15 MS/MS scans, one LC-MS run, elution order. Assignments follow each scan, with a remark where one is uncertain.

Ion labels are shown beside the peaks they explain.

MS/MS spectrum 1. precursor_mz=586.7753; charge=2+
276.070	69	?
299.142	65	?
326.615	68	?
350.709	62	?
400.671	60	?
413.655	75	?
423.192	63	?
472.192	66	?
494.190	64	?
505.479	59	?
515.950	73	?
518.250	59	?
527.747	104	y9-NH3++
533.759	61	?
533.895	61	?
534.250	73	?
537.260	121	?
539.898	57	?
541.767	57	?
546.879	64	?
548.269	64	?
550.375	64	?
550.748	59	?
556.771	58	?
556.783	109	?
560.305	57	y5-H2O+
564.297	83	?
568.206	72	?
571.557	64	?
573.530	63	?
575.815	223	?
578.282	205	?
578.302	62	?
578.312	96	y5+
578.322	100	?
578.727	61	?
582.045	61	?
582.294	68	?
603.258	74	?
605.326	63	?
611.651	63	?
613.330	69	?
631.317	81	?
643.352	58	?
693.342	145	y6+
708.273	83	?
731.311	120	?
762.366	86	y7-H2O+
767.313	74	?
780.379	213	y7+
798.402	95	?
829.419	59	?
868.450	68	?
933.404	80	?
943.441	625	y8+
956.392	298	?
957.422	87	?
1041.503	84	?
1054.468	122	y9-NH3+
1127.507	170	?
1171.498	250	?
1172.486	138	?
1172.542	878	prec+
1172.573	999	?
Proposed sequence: TQYSDTQTTK
Match confidence: fairly high, 90%
Modifications: none; Error: +0.3 ppm

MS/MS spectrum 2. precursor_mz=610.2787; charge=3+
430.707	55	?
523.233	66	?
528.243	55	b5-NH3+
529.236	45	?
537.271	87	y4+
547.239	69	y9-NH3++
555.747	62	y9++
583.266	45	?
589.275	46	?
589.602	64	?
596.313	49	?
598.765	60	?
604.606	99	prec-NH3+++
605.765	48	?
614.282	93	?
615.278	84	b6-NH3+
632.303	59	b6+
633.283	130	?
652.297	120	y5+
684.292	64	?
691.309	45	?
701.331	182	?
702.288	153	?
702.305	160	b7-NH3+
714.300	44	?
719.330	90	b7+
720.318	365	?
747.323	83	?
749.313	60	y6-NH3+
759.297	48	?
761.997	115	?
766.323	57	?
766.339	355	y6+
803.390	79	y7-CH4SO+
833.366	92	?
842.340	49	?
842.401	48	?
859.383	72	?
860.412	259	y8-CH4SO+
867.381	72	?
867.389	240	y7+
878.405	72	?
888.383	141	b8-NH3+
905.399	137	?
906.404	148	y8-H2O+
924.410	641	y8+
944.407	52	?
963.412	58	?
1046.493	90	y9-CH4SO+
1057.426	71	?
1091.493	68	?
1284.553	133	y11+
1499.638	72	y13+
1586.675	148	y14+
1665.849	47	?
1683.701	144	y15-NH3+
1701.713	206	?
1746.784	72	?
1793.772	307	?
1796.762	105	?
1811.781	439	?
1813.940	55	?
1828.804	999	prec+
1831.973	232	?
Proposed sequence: KNSSQSSWGTNDDM[Oxidation]KK
Match confidence: high, 99%
Modifications: oxidation on M14; Error: +4.7 ppm

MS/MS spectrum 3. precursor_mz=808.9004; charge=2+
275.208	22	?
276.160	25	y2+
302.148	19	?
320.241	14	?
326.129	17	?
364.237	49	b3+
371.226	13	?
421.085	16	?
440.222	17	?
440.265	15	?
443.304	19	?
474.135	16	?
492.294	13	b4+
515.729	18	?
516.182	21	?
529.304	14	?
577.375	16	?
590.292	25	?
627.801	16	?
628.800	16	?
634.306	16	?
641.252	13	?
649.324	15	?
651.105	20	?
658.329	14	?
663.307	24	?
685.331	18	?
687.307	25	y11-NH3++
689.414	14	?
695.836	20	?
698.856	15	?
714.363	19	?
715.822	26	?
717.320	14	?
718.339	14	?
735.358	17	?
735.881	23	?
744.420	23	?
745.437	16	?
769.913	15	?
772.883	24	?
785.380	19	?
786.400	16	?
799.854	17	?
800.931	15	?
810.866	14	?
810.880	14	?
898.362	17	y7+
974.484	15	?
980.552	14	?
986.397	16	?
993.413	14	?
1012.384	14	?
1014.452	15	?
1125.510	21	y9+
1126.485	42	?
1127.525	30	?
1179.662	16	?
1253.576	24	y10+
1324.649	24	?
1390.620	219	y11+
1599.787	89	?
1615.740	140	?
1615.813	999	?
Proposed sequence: ILHQLNNETDYEK
Match confidence: fairly high, 90%
Modifications: none; Error: +1.3 ppm

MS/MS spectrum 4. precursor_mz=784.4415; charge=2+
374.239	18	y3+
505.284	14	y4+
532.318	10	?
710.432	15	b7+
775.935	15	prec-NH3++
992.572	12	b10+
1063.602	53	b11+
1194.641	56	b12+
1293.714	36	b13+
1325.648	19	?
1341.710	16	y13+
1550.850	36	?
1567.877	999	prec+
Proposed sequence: LLAANRAPNAAMVQK
Match confidence: fairly high, 90%
Modifications: none; Error: +1.3 ppm

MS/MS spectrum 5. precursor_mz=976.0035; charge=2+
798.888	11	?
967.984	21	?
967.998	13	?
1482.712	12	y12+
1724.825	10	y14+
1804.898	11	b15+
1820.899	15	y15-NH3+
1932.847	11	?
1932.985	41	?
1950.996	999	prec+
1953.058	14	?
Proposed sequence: IIEITDFNKNKNENMK
Match confidence: low, 60%

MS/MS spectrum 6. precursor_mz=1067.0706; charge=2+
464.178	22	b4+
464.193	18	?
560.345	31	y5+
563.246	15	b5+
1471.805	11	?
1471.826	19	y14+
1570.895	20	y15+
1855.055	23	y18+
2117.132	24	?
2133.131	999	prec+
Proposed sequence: DYNAVVGNNVSVNKVTALQK
Match confidence: fairly high, 90%
Modifications: none; Error: +1.9 ppm

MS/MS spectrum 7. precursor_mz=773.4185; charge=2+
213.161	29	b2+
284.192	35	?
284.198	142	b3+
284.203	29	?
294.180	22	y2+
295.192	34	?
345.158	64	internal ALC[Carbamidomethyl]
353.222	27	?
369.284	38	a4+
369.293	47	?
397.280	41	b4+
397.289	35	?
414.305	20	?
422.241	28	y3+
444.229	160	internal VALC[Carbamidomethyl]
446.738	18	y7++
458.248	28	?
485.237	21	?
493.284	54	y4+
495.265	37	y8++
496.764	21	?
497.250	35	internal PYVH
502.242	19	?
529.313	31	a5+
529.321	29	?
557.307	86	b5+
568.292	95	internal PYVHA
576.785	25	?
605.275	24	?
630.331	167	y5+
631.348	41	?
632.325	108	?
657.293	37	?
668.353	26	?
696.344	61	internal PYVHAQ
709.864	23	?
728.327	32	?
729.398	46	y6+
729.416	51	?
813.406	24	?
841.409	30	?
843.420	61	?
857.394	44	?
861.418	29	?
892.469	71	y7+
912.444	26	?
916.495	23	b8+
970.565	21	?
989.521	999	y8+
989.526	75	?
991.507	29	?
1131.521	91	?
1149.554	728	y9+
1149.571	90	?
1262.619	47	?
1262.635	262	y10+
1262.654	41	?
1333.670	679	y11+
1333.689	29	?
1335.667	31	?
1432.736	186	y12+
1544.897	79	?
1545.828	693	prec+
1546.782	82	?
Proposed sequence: IVALC[Carbamidomethyl]PYVHAQFK
Match confidence: high, 99%
Modifications: carbamidomethylation on C5; Error: +3.3 ppm

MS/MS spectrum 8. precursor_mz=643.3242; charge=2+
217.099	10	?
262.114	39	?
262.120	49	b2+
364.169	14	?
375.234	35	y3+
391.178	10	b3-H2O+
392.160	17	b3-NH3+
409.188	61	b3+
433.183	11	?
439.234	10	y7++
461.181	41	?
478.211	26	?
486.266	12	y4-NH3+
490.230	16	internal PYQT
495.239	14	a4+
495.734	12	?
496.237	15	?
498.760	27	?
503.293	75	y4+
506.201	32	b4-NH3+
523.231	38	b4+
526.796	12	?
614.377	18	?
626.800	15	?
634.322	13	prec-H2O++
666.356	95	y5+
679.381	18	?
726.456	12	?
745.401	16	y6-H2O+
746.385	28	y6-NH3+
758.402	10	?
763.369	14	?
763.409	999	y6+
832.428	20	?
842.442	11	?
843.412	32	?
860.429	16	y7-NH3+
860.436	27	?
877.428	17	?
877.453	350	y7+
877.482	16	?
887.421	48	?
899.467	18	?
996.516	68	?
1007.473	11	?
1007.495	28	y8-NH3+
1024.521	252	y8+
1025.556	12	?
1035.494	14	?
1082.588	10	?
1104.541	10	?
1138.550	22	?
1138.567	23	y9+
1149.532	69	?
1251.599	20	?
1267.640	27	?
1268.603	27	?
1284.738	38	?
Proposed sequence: FNFNPYQTVR
Match confidence: high, 99%
Modifications: none; Error: +6.8 ppm

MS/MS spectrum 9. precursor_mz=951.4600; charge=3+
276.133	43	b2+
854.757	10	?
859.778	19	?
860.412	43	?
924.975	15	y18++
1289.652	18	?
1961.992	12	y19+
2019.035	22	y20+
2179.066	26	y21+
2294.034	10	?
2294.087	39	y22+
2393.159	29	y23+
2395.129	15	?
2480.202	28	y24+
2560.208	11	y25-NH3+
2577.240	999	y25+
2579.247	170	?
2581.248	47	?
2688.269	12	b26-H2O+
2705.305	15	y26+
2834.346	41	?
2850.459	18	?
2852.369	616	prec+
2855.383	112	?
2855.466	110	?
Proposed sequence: FQPSVDC[Carbamidomethyl]GINGNGSGFREDAVTVLNAK
Match confidence: fairly high, 90%
Modifications: carbamidomethylation on C7; Error: +0.8 ppm

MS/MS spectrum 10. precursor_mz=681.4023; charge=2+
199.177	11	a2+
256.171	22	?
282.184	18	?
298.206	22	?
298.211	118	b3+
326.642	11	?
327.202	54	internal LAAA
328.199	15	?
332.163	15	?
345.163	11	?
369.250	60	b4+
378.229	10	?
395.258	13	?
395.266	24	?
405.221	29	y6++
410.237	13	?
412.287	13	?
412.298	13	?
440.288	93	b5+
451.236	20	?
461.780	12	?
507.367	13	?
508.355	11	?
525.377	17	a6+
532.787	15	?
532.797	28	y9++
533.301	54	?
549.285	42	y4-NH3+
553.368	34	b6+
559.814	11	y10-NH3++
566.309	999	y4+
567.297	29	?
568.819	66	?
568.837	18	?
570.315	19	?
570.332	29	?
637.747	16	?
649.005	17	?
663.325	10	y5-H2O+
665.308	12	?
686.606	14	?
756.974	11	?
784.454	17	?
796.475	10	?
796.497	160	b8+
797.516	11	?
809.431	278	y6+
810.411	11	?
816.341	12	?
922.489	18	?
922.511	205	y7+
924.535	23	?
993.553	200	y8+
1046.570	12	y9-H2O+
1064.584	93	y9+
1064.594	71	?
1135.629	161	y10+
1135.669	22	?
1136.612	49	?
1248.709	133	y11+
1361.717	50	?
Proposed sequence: LLAAALKDPFFR
Match confidence: high, 99%
Modifications: none; Error: +2.5 ppm

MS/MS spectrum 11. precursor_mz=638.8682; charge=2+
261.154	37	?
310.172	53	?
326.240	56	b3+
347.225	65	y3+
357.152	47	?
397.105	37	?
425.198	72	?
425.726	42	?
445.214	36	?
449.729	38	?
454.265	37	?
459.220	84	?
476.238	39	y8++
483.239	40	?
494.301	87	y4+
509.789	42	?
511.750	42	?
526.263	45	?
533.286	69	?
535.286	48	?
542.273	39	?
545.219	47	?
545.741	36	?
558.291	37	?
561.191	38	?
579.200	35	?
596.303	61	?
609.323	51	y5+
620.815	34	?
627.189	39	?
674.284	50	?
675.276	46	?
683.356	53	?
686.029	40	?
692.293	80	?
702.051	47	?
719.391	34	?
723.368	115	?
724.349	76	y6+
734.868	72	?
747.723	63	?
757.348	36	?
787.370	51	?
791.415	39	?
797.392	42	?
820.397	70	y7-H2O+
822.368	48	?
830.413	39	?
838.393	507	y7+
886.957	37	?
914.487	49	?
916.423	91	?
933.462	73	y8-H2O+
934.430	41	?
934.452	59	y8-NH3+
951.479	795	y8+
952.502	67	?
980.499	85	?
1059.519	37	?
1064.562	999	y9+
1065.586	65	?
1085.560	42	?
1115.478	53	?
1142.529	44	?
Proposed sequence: VIILNDDFSIK
Match confidence: high, 99%
Modifications: none; Error: +11.3 ppm

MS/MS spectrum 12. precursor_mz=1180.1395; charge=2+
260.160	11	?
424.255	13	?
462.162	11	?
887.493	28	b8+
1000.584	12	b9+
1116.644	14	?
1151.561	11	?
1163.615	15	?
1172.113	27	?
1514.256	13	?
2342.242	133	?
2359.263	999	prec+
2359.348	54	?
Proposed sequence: QLINGVYVIDIEDNGVSVQRK
Match confidence: low, 60%

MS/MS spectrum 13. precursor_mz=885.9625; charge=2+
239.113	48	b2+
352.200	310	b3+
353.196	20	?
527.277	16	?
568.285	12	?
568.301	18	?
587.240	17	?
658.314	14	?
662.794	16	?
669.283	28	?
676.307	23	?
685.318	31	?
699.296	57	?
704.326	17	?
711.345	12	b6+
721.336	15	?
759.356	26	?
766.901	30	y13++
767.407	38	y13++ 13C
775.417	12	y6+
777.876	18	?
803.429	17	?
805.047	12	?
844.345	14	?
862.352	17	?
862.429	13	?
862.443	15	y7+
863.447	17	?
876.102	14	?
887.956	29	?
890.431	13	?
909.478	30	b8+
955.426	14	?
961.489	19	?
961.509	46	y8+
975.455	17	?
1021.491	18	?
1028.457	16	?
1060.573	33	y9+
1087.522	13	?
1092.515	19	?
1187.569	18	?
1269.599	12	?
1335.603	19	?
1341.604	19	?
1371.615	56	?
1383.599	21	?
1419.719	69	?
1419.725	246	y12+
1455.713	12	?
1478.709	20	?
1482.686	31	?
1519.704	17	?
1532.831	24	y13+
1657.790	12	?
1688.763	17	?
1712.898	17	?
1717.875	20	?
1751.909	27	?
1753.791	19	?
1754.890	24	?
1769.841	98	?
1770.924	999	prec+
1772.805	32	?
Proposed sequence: THIPFDVVSNPEFLR
Match confidence: fairly high, 90%
Modifications: none; Error: +0.2 ppm

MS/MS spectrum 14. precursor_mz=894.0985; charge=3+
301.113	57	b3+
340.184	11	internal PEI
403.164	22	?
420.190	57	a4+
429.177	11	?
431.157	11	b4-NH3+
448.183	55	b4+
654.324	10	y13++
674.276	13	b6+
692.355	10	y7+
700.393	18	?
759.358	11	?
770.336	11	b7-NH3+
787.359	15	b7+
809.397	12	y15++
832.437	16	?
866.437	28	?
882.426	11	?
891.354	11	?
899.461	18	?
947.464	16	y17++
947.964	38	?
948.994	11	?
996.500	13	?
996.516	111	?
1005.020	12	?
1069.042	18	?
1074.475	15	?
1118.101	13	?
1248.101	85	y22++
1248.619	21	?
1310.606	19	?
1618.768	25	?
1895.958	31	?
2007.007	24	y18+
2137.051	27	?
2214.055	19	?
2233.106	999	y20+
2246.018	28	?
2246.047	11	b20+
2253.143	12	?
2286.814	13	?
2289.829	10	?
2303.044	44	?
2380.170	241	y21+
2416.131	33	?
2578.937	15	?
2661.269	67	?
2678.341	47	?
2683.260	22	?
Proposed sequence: ANDFPEIYLFYGESDKVLSGSNSK
Match confidence: fairly high, 90%
Modifications: none; Error: +1.2 ppm

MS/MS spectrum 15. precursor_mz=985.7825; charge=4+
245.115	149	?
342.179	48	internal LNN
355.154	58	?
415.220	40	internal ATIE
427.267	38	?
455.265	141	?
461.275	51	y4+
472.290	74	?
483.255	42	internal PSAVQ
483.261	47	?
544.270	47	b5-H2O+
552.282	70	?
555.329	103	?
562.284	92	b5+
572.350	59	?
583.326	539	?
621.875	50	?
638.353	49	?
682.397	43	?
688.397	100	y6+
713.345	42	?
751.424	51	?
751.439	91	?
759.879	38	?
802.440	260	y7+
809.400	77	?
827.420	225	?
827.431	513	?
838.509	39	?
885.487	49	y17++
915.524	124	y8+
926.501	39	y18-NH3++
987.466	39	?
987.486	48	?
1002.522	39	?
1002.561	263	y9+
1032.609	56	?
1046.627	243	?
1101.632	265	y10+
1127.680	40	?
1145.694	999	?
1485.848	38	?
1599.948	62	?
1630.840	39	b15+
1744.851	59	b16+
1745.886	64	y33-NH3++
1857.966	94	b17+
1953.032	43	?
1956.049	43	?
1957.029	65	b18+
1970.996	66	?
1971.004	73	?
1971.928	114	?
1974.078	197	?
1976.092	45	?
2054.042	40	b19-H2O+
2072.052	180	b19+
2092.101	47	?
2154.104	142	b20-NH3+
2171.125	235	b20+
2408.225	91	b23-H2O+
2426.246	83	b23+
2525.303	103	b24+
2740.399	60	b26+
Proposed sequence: FATIEPASNVEKTEINIVDVPSAVQSVVSLNNINSLK
Match confidence: fairly high, 90%
Modifications: none; Error: +4.3 ppm

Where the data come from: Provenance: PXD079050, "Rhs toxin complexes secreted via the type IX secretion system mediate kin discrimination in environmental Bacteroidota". The sample is from Chryseobacterium nematophagum. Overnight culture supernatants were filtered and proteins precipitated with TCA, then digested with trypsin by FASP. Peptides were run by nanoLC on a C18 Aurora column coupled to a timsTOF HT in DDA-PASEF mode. Sample details: material: culture supernatant (secreted proteins); genotype: wild type; time: overnight culture; extract: TCA precipitation. The proteins had been digested by trypsin. Spectra from timsTOF HT.